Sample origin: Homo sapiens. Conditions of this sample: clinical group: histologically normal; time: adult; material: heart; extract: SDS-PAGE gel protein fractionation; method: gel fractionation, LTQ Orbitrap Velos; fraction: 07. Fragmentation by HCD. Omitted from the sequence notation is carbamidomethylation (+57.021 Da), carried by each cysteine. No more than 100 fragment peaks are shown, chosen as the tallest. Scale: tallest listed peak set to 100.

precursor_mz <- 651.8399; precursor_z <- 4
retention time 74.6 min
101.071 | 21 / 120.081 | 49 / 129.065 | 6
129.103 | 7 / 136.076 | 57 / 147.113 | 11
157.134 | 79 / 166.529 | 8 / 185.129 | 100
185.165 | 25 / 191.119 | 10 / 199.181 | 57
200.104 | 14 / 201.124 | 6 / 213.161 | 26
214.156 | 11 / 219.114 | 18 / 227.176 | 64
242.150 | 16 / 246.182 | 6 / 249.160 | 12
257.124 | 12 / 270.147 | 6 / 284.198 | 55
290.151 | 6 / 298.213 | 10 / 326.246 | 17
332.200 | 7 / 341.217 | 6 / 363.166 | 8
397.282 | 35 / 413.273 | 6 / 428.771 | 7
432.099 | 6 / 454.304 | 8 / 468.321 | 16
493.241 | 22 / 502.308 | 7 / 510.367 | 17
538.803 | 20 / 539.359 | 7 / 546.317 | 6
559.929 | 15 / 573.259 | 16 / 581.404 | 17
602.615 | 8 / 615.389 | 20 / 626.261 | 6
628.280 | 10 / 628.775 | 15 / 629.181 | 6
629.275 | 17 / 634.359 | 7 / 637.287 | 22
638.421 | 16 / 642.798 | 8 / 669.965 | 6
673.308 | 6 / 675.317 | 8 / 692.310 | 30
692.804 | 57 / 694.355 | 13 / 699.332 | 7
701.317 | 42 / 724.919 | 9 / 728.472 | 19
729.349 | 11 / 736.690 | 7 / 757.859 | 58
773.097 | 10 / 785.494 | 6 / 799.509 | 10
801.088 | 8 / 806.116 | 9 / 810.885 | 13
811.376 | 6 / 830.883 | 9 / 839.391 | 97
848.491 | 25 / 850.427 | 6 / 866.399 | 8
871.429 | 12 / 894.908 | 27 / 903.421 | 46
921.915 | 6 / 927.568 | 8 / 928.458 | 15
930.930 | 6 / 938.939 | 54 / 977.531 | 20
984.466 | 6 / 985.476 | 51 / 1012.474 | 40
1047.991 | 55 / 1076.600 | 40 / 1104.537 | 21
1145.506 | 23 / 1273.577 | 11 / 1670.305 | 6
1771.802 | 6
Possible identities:
#1 ALVLIAFAQYLQQ(+0.98)CPFEDHVKL - 90%
PTMs: deamidation on Q13
Formula: C122H186N28O33S
Calculated mass: 2603.3458 Da
Error: -5.9 ppm
Explained intensity: 56%
Bond coverage: 11 of 21
From protein: Albumin (ALB, P02768)
Residues: 45-66
Species: Homo sapiens
Precursor neutral mass: 2603.330 Da
Fragment assignments: 101.07: imm Q | 120.08: imm F | 136.08: imm Y | 157.13: a2 | 185.13: b2 | 284.20: b3 | 363.17: AQY internal | 397.28: b4 | 510.37: b5 | 559.93: y13+++ | 581.40: b6 | 602.62: y14+++ | 628.28: y10-H2O++ | 628.78: y10-NH3++ | 629.28: y10-NH3++ isotope | 637.29: y10++ | 675.32: y16+++ | 692.31: y11-H2O++ | 692.80: y11-NH3++ | 701.32: y11++ | 728.47: b7 | 736.69: y18+++ | 757.86: y12++ | 799.51: b8 | 830.88: y13-NH3++ | 839.39: y13++ | 894.91: y14-NH3++ | 903.42: y14++ | 927.57: b9 | 938.94: y15++ | 1012.47: y16++ | 1047.99: y17++ | 1104.54: y18++ | 1273.58: y10